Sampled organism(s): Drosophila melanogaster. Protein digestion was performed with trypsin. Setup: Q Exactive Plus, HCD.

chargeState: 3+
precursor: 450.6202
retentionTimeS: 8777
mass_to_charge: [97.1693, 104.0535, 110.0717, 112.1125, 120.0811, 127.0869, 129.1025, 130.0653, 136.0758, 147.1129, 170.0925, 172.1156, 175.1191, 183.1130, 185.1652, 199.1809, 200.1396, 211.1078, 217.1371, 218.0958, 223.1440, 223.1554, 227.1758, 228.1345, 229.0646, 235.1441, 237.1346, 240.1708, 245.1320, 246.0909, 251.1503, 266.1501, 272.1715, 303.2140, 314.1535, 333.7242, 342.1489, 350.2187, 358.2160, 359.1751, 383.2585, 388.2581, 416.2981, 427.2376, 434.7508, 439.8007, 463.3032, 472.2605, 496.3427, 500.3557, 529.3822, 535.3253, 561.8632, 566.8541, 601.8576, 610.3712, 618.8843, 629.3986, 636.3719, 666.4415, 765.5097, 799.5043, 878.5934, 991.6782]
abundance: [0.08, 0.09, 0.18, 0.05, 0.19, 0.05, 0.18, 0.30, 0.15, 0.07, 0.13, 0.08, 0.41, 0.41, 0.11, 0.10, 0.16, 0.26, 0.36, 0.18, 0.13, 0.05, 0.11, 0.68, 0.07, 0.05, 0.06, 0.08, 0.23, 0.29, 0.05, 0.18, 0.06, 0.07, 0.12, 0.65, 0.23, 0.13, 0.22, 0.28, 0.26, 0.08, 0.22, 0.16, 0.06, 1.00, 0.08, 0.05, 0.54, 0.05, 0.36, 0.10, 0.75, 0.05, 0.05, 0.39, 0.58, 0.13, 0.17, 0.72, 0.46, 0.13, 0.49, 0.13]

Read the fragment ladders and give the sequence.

At charge 3+, a precursor m/z of 450.6202 gives a neutral mass of 1348.839 Da.

Reading the y ions from the C-terminus, with water plus a proton (19.018) as the start:
y1 175.1191: +156.1013 = R
y2 303.2140: +128.0949 = K
y3 416.2981: +113.0841 = L/I
y4 529.3822: +113.0841 = L/I
y5 666.4415: +137.0593 = H
y6 765.5097: +99.0682 = V
y7 878.5934: +113.0837 = L/I
y8 991.6782: +113.0848 = L/I
From the final y ion to the full peptide (MH+): 358.17 = unidentified residues

The b ions, taken from the N-terminus, build up from a proton (1.007):
b2 228.1345: +227.1272 = tentatively A + R, or L/I + N, or Q + V, order unknown
b3 359.1751: +131.0406 = M
b4 472.2605: +113.0854 = L/I

These steps get as far as [gap 227.1272]MLLVHLLKR, leaving the gaps open. Mass does not tell L from I, so L stands for either.

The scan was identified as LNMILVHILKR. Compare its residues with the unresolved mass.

227.1272 = LN (calculated 227.127)
Its calculated mass is 1348.838 Da, and the precursor gives 1348.839.

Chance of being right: 0.99
Peak labels: 104.0535 -> imm M; 110.0717 -> imm H; 175.1191 -> y1; 199.1809 -> internal IL-CO; 200.1396 -> a2; 211.1078 -> b2-NH3; 217.1371 -> internal MI-CO; 218.0958 -> internal NM-CO; 223.1554 -> internal HI-CO; 227.1758 -> internal IL; 228.1345 -> b2; 237.1346 -> internal VH; 245.1320 -> internal MI; 246.0909 -> internal NM; 251.1503 -> internal HI; 303.2140 -> y2; 333.7242 -> y5++; 342.1489 -> b3-NH3; 350.2187 -> internal LVH; 358.2160 -> internal MIL; 359.1751 -> b3; 383.2585 -> y6++; 416.2981 -> y3; 439.8007 -> y7++; 463.3032 -> internal ILVH; 472.2605 -> b4; 496.3427 -> y8++; 529.3822 -> y4; 561.8632 -> y9++; 610.3712 -> y10-NH3++; 618.8843 -> y10++; 666.4415 -> y5; 765.5097 -> y6; 878.5934 -> y7; 991.6782 -> y8